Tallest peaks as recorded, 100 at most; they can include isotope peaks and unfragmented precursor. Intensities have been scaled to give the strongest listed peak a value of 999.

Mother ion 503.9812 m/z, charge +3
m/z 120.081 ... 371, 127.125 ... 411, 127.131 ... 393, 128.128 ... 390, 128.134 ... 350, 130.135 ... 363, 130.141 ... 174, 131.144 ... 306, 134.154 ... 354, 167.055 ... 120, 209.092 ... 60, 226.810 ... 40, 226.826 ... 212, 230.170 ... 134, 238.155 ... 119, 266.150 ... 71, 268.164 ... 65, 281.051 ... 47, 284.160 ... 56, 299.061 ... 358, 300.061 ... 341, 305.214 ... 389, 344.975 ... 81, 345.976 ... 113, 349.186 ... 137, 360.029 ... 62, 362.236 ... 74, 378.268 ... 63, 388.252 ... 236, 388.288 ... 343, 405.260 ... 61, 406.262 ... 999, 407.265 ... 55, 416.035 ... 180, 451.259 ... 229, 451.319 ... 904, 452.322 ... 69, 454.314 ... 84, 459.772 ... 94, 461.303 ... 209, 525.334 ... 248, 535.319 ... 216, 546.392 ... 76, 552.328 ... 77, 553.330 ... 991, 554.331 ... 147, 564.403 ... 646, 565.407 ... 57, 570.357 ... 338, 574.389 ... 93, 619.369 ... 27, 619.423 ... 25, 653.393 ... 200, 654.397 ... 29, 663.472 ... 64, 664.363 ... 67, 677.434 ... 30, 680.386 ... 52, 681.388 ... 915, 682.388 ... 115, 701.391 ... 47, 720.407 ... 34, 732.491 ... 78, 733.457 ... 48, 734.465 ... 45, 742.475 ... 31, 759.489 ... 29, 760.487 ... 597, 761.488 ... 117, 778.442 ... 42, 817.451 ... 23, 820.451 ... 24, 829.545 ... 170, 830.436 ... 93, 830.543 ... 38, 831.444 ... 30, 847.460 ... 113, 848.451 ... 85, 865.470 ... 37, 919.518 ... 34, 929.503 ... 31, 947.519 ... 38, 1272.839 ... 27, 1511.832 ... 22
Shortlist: {"(tmtpro)-TFQPS(-h2o)VLK(tmtpro)": "90%"}
Modified residues: a TMTpro tag on the N-terminus, dehydration on S5 and a TMTpro tag on K8
Molecular formula: C59[13C]14H118N12[15N]4O17
Error: +0.4 ppm
Bond coverage: 7 of 7
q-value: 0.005
Peaks accounted for: y1 451.32 | y2 564.40 | y3 663.47 | y4 732.49 | y5 829.55 | b1 406.26 | b2 553.33 | b3 681.39 | b4 778.44 | b5 847.46 | y2-H2O 546.39 | b2-H2O 535.32 | b3-NH3 664.36 | b5-NH3 830.44 | b6-NH3 929.50 | a1 378.27 | a2 525.33 | a3 653.39 | int PS(-h2o)V 266.15 | immonium F 120.08 | cleaved tag 305.21 | tag reporter 127.13 | tag reporter 127.13 | tag reporter 128.13 | tag reporter 128.13 | tag reporter 130.14 | tag reporter 130.14 | tag reporter 131.14 | tag reporter 134.15 | b1 M+1 407.27 | y1 M+1 452.32 | b2 M+1 554.33 | y2 M+1 565.41 | a3 M+1 654.40 | b3 M+1 682.39 | y5 M+1 830.54 | b5-NH3 M+1 831.44

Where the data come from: Protease for the digest: trypsin. Data acquired on Orbitrap Fusion Lumos.